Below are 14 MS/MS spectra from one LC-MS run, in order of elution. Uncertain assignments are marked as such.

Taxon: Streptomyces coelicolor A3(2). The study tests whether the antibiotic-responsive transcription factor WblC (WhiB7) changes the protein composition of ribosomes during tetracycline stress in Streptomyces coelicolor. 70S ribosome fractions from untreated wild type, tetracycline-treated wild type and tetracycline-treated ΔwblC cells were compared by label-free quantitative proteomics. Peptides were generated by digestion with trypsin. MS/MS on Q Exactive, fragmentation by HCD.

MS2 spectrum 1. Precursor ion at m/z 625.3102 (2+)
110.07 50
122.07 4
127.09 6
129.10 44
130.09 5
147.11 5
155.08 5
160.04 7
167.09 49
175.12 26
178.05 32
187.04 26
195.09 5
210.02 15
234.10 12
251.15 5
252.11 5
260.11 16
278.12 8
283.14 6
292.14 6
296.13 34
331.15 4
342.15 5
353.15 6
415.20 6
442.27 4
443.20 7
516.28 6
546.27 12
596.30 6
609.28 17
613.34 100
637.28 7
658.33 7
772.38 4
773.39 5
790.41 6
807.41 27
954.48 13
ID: GTHFH(+57.02)PGAGVGR - highly likely
Modified residues: carbamidomethylation on H5; Molecular formula: C54H80N20O15
Matched peaks: 175.12 y1, 516.28 y6, 613.34 y7, 807.41 y8, 954.48 y9, 546.27 y10^2, 296.13 b3, 443.20 b4, 637.28 b5, 596.30 y7-NH3, 278.12 b3-H2O, 415.20 a4, 609.28 a5, 127.09 internal PG-CO, 155.08 internal PG, 283.14 internal PGAG, 292.14 internal H(+57.02)P, 342.15 internal FH(+57.02), 110.07 immonium H

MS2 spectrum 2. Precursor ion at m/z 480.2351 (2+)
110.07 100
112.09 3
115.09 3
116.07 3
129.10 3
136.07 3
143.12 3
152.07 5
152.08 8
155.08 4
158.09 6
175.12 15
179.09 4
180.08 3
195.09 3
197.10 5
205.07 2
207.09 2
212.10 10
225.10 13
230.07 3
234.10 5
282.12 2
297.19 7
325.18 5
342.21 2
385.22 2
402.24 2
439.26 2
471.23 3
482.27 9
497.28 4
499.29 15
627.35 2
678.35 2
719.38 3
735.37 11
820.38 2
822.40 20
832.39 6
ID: unknown

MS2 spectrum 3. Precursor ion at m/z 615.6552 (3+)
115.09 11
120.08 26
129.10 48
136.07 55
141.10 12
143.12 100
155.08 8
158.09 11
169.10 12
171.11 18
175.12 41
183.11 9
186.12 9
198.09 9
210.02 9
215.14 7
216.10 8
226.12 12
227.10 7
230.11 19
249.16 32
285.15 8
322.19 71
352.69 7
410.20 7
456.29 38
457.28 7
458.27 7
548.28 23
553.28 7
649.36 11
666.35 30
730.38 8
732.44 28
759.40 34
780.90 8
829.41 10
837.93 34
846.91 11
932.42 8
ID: GINTQVVK(+57.02)EDRPEFR - about even; GINTQVVKE(+57.02)DRPEFR - less likely
Same sequence; the site is what is uncertain.
Matched peaks under the best match: 175.12 y1, 322.19 y2, 226.12 y3^2, 548.28 y4, 352.69 y5^2, 410.20 y6^2, 666.35 y10^2, 730.38 y11^2, 780.90 y12^2, 837.93 y13^2, 171.11 b2, 285.15 b3, 158.09 y1-NH3, 829.41 y13-NH3^2, 143.12 a2, 198.09 internal NT-H2O, 216.10 internal NT, 227.10 internal PE, 230.11 internal TQ, 120.08 immonium F

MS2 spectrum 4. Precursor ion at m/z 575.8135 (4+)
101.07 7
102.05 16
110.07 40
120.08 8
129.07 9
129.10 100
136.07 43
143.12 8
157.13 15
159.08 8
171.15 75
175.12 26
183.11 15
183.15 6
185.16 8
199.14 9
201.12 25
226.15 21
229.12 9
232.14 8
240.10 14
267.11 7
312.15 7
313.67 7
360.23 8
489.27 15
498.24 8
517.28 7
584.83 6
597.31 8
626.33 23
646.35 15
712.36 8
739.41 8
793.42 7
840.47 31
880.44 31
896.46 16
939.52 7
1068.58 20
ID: VVEQTGKNYLVEVTLHEGRK selected as M+1 - highly likely
Modified residues: none; Molecular formula: C101H167N29O32
Matched peaks: 360.23 y3, 489.27 y4, 626.33 y5, 313.67 y5^2, 739.41 y6, 840.47 y7, 939.52 y8, 1068.58 y9, 199.14 b2, 129.10 y1-H2O, 171.15 a2, 159.08 internal TG, 183.11 internal VT-H2O, 201.12 internal VT, 229.12 internal VE, 267.11 internal HE, 101.07 immonium Q, 102.05 immonium E, 110.07 immonium H, 136.07 immonium Y

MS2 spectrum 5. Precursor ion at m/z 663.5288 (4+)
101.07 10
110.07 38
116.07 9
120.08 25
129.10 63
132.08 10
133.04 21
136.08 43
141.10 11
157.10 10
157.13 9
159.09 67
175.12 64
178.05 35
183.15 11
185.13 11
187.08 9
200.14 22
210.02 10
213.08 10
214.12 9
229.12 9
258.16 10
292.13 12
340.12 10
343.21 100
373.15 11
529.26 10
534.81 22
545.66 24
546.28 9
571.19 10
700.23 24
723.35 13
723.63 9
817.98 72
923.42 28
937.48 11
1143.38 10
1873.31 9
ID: AC(+57.02)SHDEPDC(+57.02)ALDAWVAEGHADPAR selected as M+1 - highly likely
Modified residues: carbamidomethylation on C2 and carbamidomethylation on C9; Molecular formula: C109H160N34O40S2
Matched peaks: 175.12 y1, 343.21 y3, 529.26 y5, 723.35 y7, 923.42 y9, 571.19 b5, 700.23 b6, 1143.38 b10, 373.15 internal DAW, 110.07 immonium H, 133.04 immonium C(cam), 159.09 immonium W

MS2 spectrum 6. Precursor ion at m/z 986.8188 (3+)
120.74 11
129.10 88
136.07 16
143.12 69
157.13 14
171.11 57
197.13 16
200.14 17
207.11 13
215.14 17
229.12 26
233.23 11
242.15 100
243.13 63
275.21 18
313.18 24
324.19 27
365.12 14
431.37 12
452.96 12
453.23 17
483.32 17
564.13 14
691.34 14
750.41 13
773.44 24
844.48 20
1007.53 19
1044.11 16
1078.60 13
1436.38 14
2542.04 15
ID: GLAIAYDVGGKGDQSFNDAAYAGLEQAKK selected as M+1 - more likely than not; GLAIAYDVGGKGDQSFN(+0.98)DAAYAGLEQAKK - less likely; GLAIAYDVGGKGDQ(+0.98)SFNDAAYAGLEQAKK - less likely
Either deamidation, or the instrument picked a heavier isotope.
Matched peaks under the best match: 275.21 y2, 773.44 y7, 844.48 y8, 1007.53 y9, 171.11 b2, 242.15 b3, 129.10 y1-H2O, 143.12 a2, 200.14 internal AK, 215.14 internal LE-CO, 243.13 internal LE, 136.07 immonium Y

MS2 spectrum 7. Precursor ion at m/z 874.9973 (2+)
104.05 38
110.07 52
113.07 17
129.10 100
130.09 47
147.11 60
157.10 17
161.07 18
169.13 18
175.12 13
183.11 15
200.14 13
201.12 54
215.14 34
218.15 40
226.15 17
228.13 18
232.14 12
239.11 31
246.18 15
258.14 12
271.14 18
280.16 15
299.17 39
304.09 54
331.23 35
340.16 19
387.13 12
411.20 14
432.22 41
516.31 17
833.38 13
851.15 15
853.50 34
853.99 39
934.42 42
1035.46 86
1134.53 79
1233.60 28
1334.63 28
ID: (+43.01)-LGGSAAHEKLLLANLAK - about even
Matched peaks: 147.11 y1, 218.15 y2, 331.23 y3, 516.31 y5, 157.10 b1, 271.14 b3, 130.09 y1-NH3, 200.14 y2-H2O, 201.12 y2-NH3, 340.16 b4-H2O, 411.20 b5-H2O, 129.10 a1, 299.17 internal LAN, 110.07 immonium H

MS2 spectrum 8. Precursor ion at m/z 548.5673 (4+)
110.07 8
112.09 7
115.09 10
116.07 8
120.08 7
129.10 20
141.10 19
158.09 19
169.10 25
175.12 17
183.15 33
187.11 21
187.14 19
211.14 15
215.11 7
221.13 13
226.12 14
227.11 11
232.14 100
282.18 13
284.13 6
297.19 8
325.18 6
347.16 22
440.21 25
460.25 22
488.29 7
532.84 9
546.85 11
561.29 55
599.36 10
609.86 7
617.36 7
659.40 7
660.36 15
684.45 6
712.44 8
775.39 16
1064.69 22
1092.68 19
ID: (+57.02)-SRIGKLPIAVPAGVDVTIDGR - more likely than not; SRIGK(+57.02)LPIAVPAGVDVTIDGR - less likely
Same sequence; the site is what is uncertain.
Matched peaks under the best match: 175.12 y1, 232.14 y2, 347.16 y3, 460.25 y4, 561.29 y5, 660.36 y6, 775.39 y7, 599.36 b5, 712.44 b6, 1092.68 b10, 546.85 b10^2, 659.40 b13^2, 158.09 y1-NH3, 215.11 y2-NH3, 284.13 b2-NH3, 684.45 a6, 1064.69 a10, 141.10 internal PA-CO, 169.10 internal PA, 183.15 internal LP-CO, 211.14 internal LP, 226.12 internal PAG, 282.18 internal PIA, 325.18 internal VPAG, 440.21 internal PAGVD, 112.09 immonium R-NH3

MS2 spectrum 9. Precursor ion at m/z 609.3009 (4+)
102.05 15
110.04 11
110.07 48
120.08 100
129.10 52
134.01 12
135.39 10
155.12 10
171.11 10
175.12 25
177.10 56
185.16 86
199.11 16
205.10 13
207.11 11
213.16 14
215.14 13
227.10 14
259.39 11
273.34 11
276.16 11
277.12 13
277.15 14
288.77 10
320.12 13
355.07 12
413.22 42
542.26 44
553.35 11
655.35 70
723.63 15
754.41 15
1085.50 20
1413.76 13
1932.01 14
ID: VLGFDPEKSFEVSDEVIEHTR selected as M+1 - highly likely
Modified residues: none; Molecular formula: C108H165N27O37
Matched peaks: 175.12 y1, 276.16 y2, 413.22 y3, 207.11 y3^2, 542.26 y4, 655.35 y5, 754.41 y6, 1085.50 y9, 213.16 b2, 185.16 a2, 171.11 internal LG, 177.10 internal GF-CO, 199.11 internal PE-CO, 205.10 internal GF, 227.10 internal PE, 320.12 internal GFD, 102.05 immonium E, 110.07 immonium H, 120.08 immonium F

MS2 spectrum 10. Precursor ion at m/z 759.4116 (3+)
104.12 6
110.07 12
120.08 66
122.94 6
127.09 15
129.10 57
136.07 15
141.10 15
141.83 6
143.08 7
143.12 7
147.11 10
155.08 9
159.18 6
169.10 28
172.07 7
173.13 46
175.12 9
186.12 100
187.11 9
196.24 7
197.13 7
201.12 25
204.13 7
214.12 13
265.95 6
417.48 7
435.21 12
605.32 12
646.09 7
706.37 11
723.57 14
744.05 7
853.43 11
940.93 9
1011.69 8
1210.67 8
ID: NVSLDLPRDSLIVFTGLSGSGK selected as M+1 - highly likely
Modified residues: none; Molecular formula: C100H167N27O33
Matched peaks: 147.11 y1, 204.13 y2, 435.21 y5, 605.32 y7, 706.37 y8, 853.43 y9, 214.12 b2, 129.10 y1-H2O, 187.11 y2-NH3, 186.12 a2, 173.13 internal SL-CO, 201.12 internal SL, 120.08 immonium F

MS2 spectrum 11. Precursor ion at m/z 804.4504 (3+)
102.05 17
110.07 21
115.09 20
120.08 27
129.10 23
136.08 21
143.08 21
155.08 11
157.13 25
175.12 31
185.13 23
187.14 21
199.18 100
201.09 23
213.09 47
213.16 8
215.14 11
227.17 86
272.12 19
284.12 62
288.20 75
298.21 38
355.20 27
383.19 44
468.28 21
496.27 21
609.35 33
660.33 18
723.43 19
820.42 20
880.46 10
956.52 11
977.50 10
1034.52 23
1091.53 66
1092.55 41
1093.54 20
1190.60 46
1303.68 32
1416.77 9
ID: ILAAEPDAVLLIVGGGPYEKDLR selected as M+2 - almost certain
Modified residues: none; Molecular formula: C110H181N27O33
Matched peaks: 175.12 y1, 288.20 y2, 977.50 y8, 1034.52 y9, 1091.53 y10, 1190.60 y11, 1303.68 y12, 1416.77 y13, 956.52 y18^2, 227.17 b2, 298.21 b3, 880.46 b9, 199.18 a2, 115.09 internal AA-CO, 143.08 internal AA, 155.08 internal GP, 157.13 internal LA-CO, 185.13 internal LA, 201.09 internal AE, 213.09 internal PD, 213.16 internal VL, 272.12 internal AAE, 284.12 internal PDA, 383.19 internal PDAV, 496.27 internal PDAVL, 609.35 internal PDAVLL, 102.05 immonium E, 136.08 immonium Y

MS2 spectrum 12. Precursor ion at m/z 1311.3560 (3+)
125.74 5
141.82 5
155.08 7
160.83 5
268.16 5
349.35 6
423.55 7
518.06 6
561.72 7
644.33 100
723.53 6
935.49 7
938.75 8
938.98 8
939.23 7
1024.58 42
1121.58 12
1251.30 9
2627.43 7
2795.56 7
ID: IADYPFTTLVPNLGVVTAGETVYTVADVPGLIPGASQGK selected as M+1 - about even
Matched peaks: 644.33 y7, 1024.58 y11, 1121.58 b10, 155.08 internal PG, 268.16 internal PGL

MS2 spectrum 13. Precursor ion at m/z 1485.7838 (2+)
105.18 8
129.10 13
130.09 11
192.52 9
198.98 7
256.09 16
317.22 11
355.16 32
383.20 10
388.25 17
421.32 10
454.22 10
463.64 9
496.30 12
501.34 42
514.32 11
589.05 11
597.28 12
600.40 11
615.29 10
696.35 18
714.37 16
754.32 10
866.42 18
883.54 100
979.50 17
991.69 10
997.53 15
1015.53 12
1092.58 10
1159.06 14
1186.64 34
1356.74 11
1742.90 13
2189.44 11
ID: VGDTVELSTLLVVDGDAVTSDPWVLAGIK selected as M+1 - highly likely
Modified residues: none; Molecular formula: C133H217N31O45
Matched peaks: 317.22 y3, 388.25 y4, 501.34 y5, 600.40 y6, 883.54 y8, 1186.64 y11, 1356.74 y13, 1742.90 y17, 714.37 b7, 1015.53 b10, 130.09 y1-NH3, 355.16 b4-H2O, 454.22 b5-H2O, 696.35 b7-H2O, 997.53 b10-H2O, 129.10 a2, 383.20 internal PWV

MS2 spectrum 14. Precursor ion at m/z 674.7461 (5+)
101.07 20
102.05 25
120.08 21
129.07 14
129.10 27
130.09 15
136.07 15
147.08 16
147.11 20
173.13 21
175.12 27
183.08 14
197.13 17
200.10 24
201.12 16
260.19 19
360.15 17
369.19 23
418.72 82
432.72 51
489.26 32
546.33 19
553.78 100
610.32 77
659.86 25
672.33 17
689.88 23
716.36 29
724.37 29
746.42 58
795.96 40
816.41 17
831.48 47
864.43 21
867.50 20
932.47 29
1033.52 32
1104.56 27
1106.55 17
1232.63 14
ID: no reliable match